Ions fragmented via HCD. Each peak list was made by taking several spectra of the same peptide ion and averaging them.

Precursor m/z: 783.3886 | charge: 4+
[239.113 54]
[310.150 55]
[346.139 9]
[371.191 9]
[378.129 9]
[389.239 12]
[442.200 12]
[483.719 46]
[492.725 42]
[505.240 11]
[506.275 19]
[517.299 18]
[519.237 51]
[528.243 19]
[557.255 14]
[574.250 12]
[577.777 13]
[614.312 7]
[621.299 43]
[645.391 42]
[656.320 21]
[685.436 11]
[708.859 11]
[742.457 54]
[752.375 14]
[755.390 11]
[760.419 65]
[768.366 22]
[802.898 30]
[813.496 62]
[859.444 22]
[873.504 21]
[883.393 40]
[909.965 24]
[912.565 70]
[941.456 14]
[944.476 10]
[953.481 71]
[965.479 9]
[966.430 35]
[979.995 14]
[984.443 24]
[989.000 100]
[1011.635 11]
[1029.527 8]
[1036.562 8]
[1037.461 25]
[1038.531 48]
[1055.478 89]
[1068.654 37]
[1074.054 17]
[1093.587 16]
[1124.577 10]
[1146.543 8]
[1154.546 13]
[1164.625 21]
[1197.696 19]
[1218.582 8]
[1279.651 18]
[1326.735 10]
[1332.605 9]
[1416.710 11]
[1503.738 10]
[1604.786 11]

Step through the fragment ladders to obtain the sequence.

Given a precursor m/z of 783.3886 and a charge of 4+, the neutral mass equals 3129.525 Da.

Start at 19.018 (water plus a proton) and follow the y series from the C-terminus:
y(n) 389.239: +370.221 = an unread stretch
y(n) 517.299: +128.060 = Q
y(n) 645.391: +128.092 = K
y(n) 760.419: +115.028 = possibly D
y(n) 873.504: +113.085 = L/I
y(n) 1036.562: +163.058 = Y
y(n) 1093.587: +57.025 = G
y(n) 1164.625: +71.038 = A
y(n) 1279.651: +115.026 = D
y(n) 1416.710: +137.059 = H
y(n) 1503.738: +87.028 = S
y(n) 1604.786: +101.048 = T
What remains between the final y ion and the whole peptide (MH+)? 1525.75 = an unread stretch

b series read N-terminus first; origin at a proton (1.007):
b2 239.113: +238.106 = a mass that would fit H + T
b3 310.150: +71.037 = A
b5 506.275: +196.125 = a mass that would fit P + V
b6 621.299: +115.024 = D
b7 768.366: +147.067 = F
b8 883.393: +115.027 = D
b9 984.443: +101.050 = T
b10 1055.478: +71.035 = A
b11 1154.546: +99.068 = V

b 1154.546 plus y 1604.786 differs from the neutral mass plus two protons by 372.21 = an unread stretch

The steps fix {238.106}A{196.125}DFDTAV{372.21}TSHDAGYL{115.028}KQ{370.221}, where a mass stands for residues that they leave open. Mass does not tell L from I, so L stands for either.

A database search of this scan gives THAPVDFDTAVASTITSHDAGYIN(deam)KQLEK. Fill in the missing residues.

238.106: TH, 238.107 by calculation
196.125: PV, 196.121 by calculation
372.21: ASTI, 372.201 by calculation
115.028: N(deam), 115.027 by calculation
370.221: LEK, 370.222 by calculation
The peptide's calculated mass is 3129.525 Da.

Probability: 99%
Labelled peaks:
239.113,b2+
310.150,b3+
371.191,QLE internal
378.129,DFD internal
389.239,y3+
442.200,b8++
483.719,b9-H2O++
492.725,b9++
506.275,b5+
517.299,y4+
519.237,b10-H2O++
528.243,b10++
574.250,PVDFD internal
577.777,b11++
621.299,b6+
645.391,y5+
708.859,y12++
752.375,y13++
760.419,y6+
768.366,b7+
802.898,y14++
859.444,y15++
873.504,y7+
883.393,b8+
909.965,y16++
944.476,y17-H2O++
953.481,y17++
966.430,b9-H2O+
979.995,y18-H2O++
984.443,b9+
989.000,y18++
1029.527,y19-H2O++
1036.562,y8+
1037.461,b10-H2O+
1038.531,y19++
1055.478,b10+
1074.054,y20++
1093.587,y9+
1124.577,y21++
1154.546,b11+
1164.625,y10+
1279.651,y11+
1416.710,y12+
1503.738,y13+
1604.786,y14+